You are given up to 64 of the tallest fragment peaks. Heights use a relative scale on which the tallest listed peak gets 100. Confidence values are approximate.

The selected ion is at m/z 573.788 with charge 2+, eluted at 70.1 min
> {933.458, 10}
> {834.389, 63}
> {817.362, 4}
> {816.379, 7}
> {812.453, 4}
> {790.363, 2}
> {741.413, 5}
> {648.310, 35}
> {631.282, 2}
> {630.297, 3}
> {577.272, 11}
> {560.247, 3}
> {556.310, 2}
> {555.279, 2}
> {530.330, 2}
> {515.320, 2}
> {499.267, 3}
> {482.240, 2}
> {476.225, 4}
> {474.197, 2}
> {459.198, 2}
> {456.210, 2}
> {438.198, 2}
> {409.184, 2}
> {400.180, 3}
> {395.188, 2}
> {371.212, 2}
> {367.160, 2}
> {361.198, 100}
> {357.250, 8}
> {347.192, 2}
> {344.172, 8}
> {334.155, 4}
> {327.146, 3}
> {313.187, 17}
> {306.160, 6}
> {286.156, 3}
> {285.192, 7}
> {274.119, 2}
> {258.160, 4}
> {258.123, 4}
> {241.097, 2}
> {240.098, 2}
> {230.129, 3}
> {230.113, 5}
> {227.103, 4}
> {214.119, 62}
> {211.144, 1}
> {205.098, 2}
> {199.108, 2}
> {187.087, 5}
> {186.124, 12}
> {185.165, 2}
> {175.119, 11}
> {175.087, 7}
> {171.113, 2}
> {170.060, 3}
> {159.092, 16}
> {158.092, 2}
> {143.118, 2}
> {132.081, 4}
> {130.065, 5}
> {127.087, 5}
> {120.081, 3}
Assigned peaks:
mz,ion
158.092,y1-NH3
159.092,immonium W
175.119,y1
186.124,a2
214.119,b2
230.129,int. WA-CO
258.123,int. WA
258.160,int. VW-CO
285.192,a3
286.156,int. VW
313.187,b3
344.172,y2-NH3
361.198,y2
409.184,y6-NH3^2
459.198,y3-NH3
474.197,int. WATD
476.225,y3
499.267,b4
560.247,y4-NH3
577.272,y4
630.297,y5-H2O
631.282,y5-NH3
648.310,y5
816.379,y6-H2O
817.362,y6-NH3
834.389,y6
933.458,y7
Best match: [Carbamyl]-GLVWATDWR - 0.99
Chemical formula: C53H75N15O14
Matched intensity: 78%
Bond coverage: 7 of 8
Measured neutral mass: 1145.561 Da
Order not shown by the fragments: G1-L2

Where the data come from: This sample is of Homo sapiens origin. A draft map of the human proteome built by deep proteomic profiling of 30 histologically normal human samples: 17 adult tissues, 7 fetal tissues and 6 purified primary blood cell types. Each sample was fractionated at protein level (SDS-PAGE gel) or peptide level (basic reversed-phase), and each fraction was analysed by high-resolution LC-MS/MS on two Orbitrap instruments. Sample details: clinical group: histologically normal; time: adult; material: monocytes; extract: basic reversed-phase peptide fractionation; method: basic reversed-phase fractionation, LTQ Orbitrap Elite; fraction: 19. Dissociation method: HCD.